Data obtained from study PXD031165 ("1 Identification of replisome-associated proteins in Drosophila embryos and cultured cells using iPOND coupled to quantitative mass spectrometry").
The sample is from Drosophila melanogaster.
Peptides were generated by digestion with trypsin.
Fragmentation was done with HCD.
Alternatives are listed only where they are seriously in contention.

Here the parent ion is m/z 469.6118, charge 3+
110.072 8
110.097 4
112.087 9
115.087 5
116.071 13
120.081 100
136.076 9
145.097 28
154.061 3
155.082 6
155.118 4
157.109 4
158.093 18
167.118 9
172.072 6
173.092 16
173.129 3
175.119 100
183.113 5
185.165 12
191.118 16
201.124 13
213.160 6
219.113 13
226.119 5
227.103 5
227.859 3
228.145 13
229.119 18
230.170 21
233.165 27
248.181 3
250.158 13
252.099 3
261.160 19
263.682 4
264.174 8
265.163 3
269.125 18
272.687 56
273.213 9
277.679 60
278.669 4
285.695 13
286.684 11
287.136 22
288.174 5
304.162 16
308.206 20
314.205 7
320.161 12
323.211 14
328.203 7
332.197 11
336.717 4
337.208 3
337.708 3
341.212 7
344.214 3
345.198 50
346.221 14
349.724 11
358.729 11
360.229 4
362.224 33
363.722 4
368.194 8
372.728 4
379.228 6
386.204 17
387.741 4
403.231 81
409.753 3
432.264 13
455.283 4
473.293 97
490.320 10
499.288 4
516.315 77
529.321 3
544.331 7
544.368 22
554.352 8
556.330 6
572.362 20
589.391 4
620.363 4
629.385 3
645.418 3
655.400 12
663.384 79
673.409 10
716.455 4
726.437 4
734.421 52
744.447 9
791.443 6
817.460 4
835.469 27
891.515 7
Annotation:
* 175.119 = y1+ +R
* 304.162 = y2+ +E
* 403.231 = y3+ +V
* 516.315 = y4+ +I
* 663.384 = y5+ +F
* 332.197 = y5++
* 734.421 = y6+ +A
* 835.469 = y7+ +T
* 473.293 = b2+ +DK(tmt)
* 572.362 = b3+ +V
* 286.684 = b3++
* 673.409 = b4+ +T
* 337.208 = b4++
* 744.447 = b5+ +A
* 372.728 = b5++
* 891.515 = b6+ +F
* 157.109 = y1-H2O+
* 158.093 = y1-NH3+
* 287.136 = y2-NH3+
* 386.204 = y3-NH3+
* 499.288 = y4-NH3+
* 817.460 = y7-H2O+
* 455.283 = b2-H2O+
* 228.145 = b2-H2O++
* 554.352 = b3-H2O+
* 277.679 = b3-H2O++
* 655.400 = b4-H2O+
* 328.203 = b4-H2O++
* 726.437 = b5-H2O+
* 363.722 = b5-H2O++
* 544.368 = a3+
* 645.418 = a4+
* 716.455 = a5+
* 145.097 = internal TA-CO
* 155.082 = internal TA-H2O
* 173.092 = internal TA
* 173.129 = internal VT-CO
* 183.113 = internal VT-H2O
* 185.165 = internal IV-CO
* 191.118 = internal AF-CO
* 201.124 = internal VT
* 213.160 = internal IV
* 219.113 = internal AF
* 229.119 = internal VE
* 233.165 = internal FI-CO
* 261.160 = internal FI
* 320.161 = internal TAF
* 360.229 = internal FIV
* 112.087 = Imm-R-NH3
* 120.081 = Imm-F
* 230.170 = tag ion
Possible sequences:
1) DK(tmt)VTAFIVER - 99%
Mods: a TMT 6/10/11-plex tag on K2; Chemical formula: C61[13C]4H108N15[15N]O18; Order not shown by the fragments: D1-K2